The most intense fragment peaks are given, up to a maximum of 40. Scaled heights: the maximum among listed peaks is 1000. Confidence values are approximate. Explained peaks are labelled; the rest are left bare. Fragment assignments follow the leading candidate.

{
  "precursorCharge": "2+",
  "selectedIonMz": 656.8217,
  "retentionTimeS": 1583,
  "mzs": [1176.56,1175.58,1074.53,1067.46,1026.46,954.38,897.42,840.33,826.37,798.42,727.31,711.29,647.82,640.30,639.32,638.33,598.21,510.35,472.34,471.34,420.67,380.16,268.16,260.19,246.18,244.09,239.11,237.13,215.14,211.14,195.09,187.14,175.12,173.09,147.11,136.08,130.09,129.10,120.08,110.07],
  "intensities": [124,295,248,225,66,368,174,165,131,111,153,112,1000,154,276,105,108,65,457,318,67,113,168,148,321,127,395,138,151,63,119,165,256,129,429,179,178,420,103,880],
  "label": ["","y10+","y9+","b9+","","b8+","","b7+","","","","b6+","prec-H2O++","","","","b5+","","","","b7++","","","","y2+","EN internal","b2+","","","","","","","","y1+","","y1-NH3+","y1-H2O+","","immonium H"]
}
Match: HTDDEIENIVK, 99%
Molecular formula: C55H89N15O22; Theoretical neutral mass: 1311.6307 Da; Mass error: -1.4 ppm; Explained intensity: 58%; Bonds covered: 8 of 10; From protein: Pulmonary surfactant-associated protein B (PSYICH_LOCUS5570, A0A9P0CT77); Location: 671-681; Protein's organism: Psylliodes chrysocephalus; Residues the ladder does not order: D3-E5

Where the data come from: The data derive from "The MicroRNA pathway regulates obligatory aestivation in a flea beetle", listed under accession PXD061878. Sample from Psylliodes chrysocephalus. The sample: material: whole body, adult females (pool of 4). For digestion, trypsin was used. Acquisition: HCD on Q Exactive.